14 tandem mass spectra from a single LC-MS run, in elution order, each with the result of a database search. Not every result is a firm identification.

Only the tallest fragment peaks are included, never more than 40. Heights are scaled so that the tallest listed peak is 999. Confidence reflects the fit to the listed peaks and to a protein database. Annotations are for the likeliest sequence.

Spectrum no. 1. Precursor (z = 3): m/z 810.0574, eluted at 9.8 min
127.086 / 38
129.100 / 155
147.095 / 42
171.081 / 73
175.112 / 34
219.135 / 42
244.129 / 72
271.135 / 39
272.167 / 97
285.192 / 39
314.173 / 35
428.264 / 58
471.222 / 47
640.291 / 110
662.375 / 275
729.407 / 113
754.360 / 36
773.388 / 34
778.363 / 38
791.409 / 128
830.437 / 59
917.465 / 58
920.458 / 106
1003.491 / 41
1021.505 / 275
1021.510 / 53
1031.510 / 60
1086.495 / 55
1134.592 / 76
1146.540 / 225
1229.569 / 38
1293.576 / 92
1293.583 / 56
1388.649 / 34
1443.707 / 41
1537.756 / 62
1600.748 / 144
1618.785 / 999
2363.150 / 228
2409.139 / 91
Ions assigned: y9 1021.505 | y6 662.375 | b11 1146.540 | y7 791.409 | y8 920.458 | y2 272.167 | b12 1293.576 | y10 1134.592 | b10 1031.510 | b8 830.437 | y4 428.264 | b9 917.465 | b14-CH4SO 1443.707 | y9-H2O 1003.491 | b12-CH4SO 1229.569 | b14^2 754.360 | b13-H2O 1388.649
Proposed peptide: RPSLSTSTSNDM(+15.99)ITEEPHGVPR picked at isotope +1
Confidence in the match: 0.99
Other contenders: none found
Modifications: oxidation on M12
Cleavages seen: 11 of 21

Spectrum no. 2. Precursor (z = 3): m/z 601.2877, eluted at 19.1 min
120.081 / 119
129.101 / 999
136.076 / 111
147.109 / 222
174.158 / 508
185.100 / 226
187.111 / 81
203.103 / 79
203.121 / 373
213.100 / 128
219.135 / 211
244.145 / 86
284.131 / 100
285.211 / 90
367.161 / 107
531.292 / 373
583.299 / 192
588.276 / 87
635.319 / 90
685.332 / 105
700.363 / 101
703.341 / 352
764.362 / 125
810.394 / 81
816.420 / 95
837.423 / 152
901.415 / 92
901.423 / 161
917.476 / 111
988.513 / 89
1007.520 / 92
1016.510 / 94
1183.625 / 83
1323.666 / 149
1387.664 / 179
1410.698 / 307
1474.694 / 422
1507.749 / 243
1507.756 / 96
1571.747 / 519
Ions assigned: y15 1571.747 | y14 1474.694 | a2 203.121 | y14-CH4SO 1410.698 | y15-CH4SO 1507.749 | y13 1387.664 | y7 901.423 | y7-CH4SO 837.423 | y13-CH4SO 1323.666 | y6 764.362 | y13-H2O^2 685.332 | y6-CH4SO 700.363 | y5 635.319
Proposed peptide: MVPSGASTGIHEALEM(+15.99)R
Confidence in the match: 0.75
Other contenders: none found

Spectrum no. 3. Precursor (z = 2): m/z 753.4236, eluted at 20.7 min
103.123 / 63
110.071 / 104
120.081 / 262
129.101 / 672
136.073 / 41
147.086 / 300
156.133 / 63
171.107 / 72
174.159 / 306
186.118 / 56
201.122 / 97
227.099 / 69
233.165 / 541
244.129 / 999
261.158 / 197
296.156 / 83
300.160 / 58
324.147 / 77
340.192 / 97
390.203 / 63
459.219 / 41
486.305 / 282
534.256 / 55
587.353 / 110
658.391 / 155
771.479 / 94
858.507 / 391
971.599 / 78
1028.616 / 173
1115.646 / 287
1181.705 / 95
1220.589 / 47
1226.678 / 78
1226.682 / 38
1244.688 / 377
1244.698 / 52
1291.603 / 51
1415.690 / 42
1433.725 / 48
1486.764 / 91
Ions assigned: y1-H2O 129.101 | a2 233.165 | y8 858.507 | y12 1244.688 | y11 1115.646 | y4 486.305 | immonium F 120.081 | b2 261.158 | y10 1028.616 | y6 658.391 | y5 587.353 | y7 771.479 | y9 971.599 | y12-H2O 1226.678 | b3 390.203 | b5 534.256
Proposed peptide: FIESGISIATPNKK picked at isotope +1
Confidence in the match: 0.99
Other contenders: none found
Modifications: none
Cleavages seen: 9 of 13

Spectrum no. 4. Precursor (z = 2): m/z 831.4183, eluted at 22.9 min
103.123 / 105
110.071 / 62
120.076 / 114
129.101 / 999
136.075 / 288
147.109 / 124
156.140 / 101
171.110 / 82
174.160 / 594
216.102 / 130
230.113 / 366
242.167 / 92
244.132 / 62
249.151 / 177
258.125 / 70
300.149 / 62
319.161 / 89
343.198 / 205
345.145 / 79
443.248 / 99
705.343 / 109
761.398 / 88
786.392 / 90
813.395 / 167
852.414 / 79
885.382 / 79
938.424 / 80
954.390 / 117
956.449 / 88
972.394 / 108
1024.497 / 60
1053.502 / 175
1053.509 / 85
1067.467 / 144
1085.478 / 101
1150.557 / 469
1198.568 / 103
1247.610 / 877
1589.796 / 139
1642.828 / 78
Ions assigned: y1-H2O 129.101 | y12 1247.610 | y11 1150.557 | b2 230.113 | immonium Y 136.075 | b3 343.198 | y10 1053.502 | y9 956.449
Proposed peptide: TQLAPPPAASYSQAMK picked at isotope +1
Confidence in the match: 0.90
Other contenders: none found
Modifications: none
Cleavages seen: 6 of 15

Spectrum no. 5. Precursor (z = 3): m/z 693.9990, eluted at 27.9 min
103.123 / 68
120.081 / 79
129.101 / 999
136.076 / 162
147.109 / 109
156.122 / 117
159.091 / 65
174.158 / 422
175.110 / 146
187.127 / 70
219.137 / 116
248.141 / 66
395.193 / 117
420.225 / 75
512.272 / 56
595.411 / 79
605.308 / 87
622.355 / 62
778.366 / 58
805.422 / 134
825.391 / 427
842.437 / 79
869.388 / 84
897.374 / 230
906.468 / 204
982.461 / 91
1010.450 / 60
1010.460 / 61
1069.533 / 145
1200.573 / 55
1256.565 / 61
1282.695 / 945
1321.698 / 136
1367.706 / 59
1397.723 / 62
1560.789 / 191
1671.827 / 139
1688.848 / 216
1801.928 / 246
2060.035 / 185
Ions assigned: y1-H2O 129.101 | b8 897.374 | y8 906.468 | immonium Y 136.076 | y9 1069.533 | y7 805.422 | y17^2 982.461 | y5 605.308 | y3 420.225 | immonium W 159.091 | b11-H2O 1256.565 | b9 1010.450 | y12 1367.706
Proposed peptide: DSEDKHNALYTISGQWSK picked at isotope +1
Confidence in the match: 0.90
Other contenders: none found
Modifications: none
Cleavages seen: 8 of 17

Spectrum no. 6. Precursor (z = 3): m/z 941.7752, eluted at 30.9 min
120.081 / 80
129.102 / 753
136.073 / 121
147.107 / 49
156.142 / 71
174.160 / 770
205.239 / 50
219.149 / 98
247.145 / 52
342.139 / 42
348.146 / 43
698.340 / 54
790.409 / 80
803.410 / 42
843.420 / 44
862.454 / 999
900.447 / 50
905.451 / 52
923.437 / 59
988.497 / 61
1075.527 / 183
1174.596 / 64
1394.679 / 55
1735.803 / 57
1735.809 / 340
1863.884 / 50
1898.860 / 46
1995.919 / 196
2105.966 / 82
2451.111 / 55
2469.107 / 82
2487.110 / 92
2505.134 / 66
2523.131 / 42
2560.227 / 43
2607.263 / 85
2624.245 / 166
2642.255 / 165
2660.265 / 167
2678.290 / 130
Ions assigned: y18 1995.919 | y10 1075.527 | immonium Y 136.073 | a2 219.149 | y19-H2O 2105.966 | immonium F 120.081 | y11 1174.596 | y9 988.497 | y16 1735.803 | y13 1394.679 | b2 247.145 | y17 1898.860 | y7 803.410
Proposed peptide: FVTTYSQPYPEDGYVSQGGYASHIR picked at isotope +1
Confidence in the match: 0.90
Other contenders: none found
Modifications: none
Cleavages seen: 9 of 24

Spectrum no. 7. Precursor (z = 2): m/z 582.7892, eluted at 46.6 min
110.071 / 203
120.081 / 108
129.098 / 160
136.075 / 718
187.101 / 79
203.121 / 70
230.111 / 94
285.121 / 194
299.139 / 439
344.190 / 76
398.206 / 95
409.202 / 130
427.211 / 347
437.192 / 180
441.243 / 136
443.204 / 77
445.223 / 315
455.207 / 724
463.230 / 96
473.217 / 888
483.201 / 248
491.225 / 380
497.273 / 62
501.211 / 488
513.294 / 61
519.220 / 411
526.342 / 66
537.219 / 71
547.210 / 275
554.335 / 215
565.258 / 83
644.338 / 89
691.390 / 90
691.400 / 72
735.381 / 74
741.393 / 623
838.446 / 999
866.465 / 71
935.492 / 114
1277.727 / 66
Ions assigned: y7 838.446 | immonium Y 136.075 | y6 741.393 | a2 299.139 | PPFVL internal 554.335 | immonium H 110.071 | y2 285.121 | immonium F 120.081 | y3 398.206 | PPFVLH internal 691.390 | y5 644.338 | y4 497.273
Proposed peptide: YYPPFVLHE
Confidence in the match: 0.99
Other contenders: none found
Modifications: none
Cleavages seen: 6 of 8
Termini: one end was not made by the enzyme

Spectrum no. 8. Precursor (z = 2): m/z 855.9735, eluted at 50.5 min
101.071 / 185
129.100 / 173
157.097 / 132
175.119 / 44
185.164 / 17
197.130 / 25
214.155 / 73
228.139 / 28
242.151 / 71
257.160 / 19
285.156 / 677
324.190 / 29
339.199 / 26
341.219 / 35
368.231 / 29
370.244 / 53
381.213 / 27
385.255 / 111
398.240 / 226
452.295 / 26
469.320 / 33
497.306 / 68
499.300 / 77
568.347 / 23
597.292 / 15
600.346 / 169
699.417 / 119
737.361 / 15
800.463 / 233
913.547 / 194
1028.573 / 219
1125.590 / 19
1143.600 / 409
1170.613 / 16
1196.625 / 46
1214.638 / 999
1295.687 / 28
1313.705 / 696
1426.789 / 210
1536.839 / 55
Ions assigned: y11 1214.638 | y12 1313.705 | b3 285.156 | y10 1143.600 | y7 800.463 | b4 398.240 | y9 1028.573 | y13 1426.789 | y8 913.547 | immonium Q 101.071 | a2 129.100 | y5 600.346 | b2 157.097 | y6 699.417 | y3 385.255 | y4 499.300 | QI-CO internal 214.155 | QI internal 242.151 | b5 497.306 | b15 1536.839 | a4 370.244 | y11-H2O 1196.625 | y1 175.119 | VQI internal 341.219 | y3-NH3 368.231 | y12-H2O 1295.687 | b4-NH3 381.213 | b6 568.347 | y10-H2O 1125.590 | a3 257.160
Proposed peptide: GVQIVADDLTVTNPLR
Confidence in the match: 0.99
Other contenders: none found
Modifications: none
Cleavages seen: 13 of 15
Termini: one end was not made by the enzyme

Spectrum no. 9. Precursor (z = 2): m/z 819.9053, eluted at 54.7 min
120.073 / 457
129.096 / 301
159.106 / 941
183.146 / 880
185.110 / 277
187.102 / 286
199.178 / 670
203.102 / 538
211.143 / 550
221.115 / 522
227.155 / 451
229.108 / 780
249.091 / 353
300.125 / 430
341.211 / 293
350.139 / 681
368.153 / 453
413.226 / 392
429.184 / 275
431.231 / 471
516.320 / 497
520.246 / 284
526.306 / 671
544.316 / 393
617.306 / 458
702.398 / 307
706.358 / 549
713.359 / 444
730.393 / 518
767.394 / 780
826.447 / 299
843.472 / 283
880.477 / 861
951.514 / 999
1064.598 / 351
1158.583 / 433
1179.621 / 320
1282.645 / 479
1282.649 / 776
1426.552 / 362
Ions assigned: y3-H2O 350.139 | b5 526.306 | a2 199.178 | y2-H2O 203.102 | y2 221.115 | b7 730.393 | y3 368.153 | b7-NH3 713.359 | b11 1158.583 | a7 702.398 | b8-NH3 826.447 | y5-H2O 520.246 | b8 843.472
Proposed peptide: IINNAFGIEEGLM(+15.99)TT
Confidence in the match: 0.90
Other contenders: none found
Modifications: oxidation on M13
Cleavages seen: 6 of 14
Termini: one end was not made by the enzyme

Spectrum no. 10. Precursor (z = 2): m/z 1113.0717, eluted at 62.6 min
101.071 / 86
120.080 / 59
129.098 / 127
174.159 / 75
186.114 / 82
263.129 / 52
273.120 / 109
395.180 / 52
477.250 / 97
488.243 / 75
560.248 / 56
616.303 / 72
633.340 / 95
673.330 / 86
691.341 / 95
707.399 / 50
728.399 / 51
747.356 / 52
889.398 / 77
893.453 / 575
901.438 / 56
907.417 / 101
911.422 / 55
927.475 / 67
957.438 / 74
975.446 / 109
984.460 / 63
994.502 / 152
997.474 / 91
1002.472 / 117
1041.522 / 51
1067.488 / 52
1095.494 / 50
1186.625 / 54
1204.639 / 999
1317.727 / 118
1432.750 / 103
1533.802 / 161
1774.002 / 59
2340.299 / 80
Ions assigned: y11 1204.639 | y8 893.453 | y14 1533.802 | y9 994.502 | y12 1317.727 | b3 273.120 | y13 1432.750 | b9 907.417 | y4 477.250 | b7 691.341 | y6 633.340 | immonium Q 101.071 | b7-H2O 673.330 | b9-H2O 889.398 | immonium F 120.080 | b6-H2O 560.248 | y11-H2O 1186.625
Proposed peptide: SGQFTGLTDIPLTPYGVAQMK picked at isotope +1
Confidence in the match: 0.90
Other contenders: none found
Modifications: none
Cleavages seen: 9 of 20

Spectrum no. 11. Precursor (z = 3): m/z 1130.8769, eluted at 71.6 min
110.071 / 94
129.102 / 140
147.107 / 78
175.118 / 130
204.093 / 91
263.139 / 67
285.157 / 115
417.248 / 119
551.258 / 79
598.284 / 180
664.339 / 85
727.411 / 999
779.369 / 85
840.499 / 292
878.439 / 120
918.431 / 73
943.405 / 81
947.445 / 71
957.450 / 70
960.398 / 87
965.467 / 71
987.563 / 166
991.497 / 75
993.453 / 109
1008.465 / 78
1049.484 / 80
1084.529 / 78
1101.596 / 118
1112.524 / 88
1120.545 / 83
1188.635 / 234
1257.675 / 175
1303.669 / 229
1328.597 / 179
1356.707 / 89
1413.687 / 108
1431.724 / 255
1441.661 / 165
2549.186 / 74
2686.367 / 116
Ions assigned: y6 727.411 | y7 840.499 | y13 1431.724 | y10 1188.635 | y11 1303.669 | b12 1328.597 | y8 987.563 | b13 1441.661 | y1 175.118 | y3 417.248 | y9 1101.596 | b3 285.157 | y13-H2O 1413.687 | immonium H 110.071 | y12-H2O 1356.707 | b20^2 1008.465
Proposed peptide: GINLAAMFDHEEIGSSSAQGADSNFLPNVLER picked at isotope +1
Confidence in the match: 0.90
Other contenders: none found
Modifications: none
Cleavages seen: 13 of 31

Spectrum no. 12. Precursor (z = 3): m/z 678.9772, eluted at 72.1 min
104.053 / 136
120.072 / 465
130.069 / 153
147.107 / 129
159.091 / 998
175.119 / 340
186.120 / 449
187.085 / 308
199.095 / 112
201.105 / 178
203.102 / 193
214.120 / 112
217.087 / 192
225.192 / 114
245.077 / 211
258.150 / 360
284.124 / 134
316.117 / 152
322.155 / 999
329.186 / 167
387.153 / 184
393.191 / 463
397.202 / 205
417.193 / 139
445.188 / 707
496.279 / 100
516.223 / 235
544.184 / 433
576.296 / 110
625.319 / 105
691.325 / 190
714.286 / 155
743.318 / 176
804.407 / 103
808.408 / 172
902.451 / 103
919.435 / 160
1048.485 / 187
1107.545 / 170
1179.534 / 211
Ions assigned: y9-NH3^2 516.223 | b2 245.077 | y10 1179.534 | y6 691.325 | y9 1048.485 | b4 387.153 | b7 743.318 | y8 919.435 | b3 316.117 | immonium M 104.053 | y5 576.296 | y7 804.407
Proposed peptide: N(+0.98)EAAINEIMEDLDTNVDK
Confidence in the match: 0.95
Other contenders: none found
Modifications: deamidation on N1
Cleavages seen: 10 of 17

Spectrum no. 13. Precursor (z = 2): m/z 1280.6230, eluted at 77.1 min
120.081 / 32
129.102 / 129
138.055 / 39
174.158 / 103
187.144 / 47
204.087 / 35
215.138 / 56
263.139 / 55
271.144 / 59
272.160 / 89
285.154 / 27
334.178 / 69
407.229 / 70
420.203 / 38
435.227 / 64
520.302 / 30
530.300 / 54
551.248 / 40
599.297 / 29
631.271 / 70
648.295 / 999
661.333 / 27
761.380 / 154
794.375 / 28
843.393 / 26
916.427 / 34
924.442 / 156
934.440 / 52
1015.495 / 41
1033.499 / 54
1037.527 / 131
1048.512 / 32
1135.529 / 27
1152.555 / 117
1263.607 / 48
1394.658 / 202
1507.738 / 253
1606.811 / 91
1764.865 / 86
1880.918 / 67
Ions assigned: y6 648.295 | y13 1507.738 | y12 1394.658 | y8 924.442 | y7 761.380 | y9 1037.527 | y10 1152.555 | y14 1606.811 | b3 272.160 | y16 1764.865 | y6-NH3 631.271 | a4 407.229 | LGY internal 334.178 | b4 435.227 | b2 215.138 | b5-H2O 530.300 | b10-H2O 1033.499 | b9-H2O 934.440 | a2 187.144 | y5 551.248 | y4 420.203 | b7 794.375 | b6-H2O 661.333 | y10-NH3 1135.529
Proposed peptide: TLGYLMDGTVLNQDIYIPMGGMR picked at isotope +2
Confidence in the match: 0.99
Other contenders: none found
Modifications: none
Cleavages seen: 14 of 22

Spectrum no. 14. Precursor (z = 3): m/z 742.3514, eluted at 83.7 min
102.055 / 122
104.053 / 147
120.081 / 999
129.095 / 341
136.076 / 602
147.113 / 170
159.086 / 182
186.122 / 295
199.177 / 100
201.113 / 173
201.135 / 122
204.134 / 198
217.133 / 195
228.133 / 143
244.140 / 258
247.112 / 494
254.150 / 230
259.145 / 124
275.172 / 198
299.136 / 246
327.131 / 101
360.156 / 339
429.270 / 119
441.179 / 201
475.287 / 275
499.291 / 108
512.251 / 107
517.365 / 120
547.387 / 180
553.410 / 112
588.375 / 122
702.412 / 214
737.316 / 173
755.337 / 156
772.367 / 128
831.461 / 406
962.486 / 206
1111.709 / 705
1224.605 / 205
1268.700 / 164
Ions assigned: immonium F 120.081 | immonium Y 136.076 | y8 831.461 | PFD internal 360.156 | y2-H2O 186.122 | y5 475.287 | a2 299.136 | y7 702.412 | y9 962.486 | y11 1224.605 | b3 441.179 | y2 204.134 | y3 275.172 | b6-H2O 737.316 | y1 147.113 | b6 755.337 | immonium M 104.053 | NI internal 228.133 | immonium E 102.055 | y6 588.375 | b2 327.131
Proposed peptide: YYNVTNPFDFMENISLAGK picked at isotope +2
Confidence in the match: 0.98
Other contenders: none found
Modifications: none
Cleavages seen: 12 of 18

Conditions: The sample was digested using trypsin.